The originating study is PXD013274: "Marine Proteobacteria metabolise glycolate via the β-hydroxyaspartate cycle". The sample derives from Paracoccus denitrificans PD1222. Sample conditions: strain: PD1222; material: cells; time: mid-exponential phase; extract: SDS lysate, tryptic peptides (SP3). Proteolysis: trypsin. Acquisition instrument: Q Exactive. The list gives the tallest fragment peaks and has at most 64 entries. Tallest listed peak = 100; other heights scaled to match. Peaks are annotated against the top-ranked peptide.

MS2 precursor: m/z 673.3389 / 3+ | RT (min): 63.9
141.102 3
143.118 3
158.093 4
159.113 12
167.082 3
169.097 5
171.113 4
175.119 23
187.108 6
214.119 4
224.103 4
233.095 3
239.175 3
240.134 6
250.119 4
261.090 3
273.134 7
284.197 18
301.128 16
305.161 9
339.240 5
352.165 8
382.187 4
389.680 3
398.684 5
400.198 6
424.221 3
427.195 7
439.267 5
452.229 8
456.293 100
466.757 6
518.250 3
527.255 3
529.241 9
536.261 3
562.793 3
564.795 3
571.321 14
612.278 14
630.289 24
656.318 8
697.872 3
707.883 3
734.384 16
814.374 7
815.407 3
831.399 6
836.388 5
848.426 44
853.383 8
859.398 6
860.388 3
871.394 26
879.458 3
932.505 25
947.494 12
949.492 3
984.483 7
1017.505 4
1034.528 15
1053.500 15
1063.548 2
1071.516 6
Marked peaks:
  141.102 int. PA-28
  143.118 int. GL-28
  158.093 y1-17
  159.113 int. SV-28
  169.097 int. PA
  171.113 int. GL
  175.119 y1
  187.108 int. SV
  214.119 int. VN
  273.134 a2
  301.128 b2
  382.187 b3-18
  398.684 b7-18^2
  400.198 b3
  427.195 b8-18^2
  439.267 y4-17
  456.293 y4
  527.255 b10-18^2
  529.241 b4
  536.261 b10^2
  571.321 y5
  612.278 b5-18
  630.289 b5
  734.384 y6
  814.374 b7
  831.399 y7-17
  848.426 y7
  853.383 b8-18
  871.394 b8
  947.494 y8
  984.483 b9
  1017.505 y9-17
  1034.528 y9
  1053.500 b10-18
  1071.516 b10
Possible identities:
1) HYVETPSGLSVNYDPALR [0.99]
Modifications: none; Molecular formula: C90H136N24O29; Monoisotopic mass: 2016.9905 Da; Share of listed intensity explained: 74%; Taxon: Paracoccus denitrificans; Stretches of unproven order: H1-Y2, P6-S7, P15-L17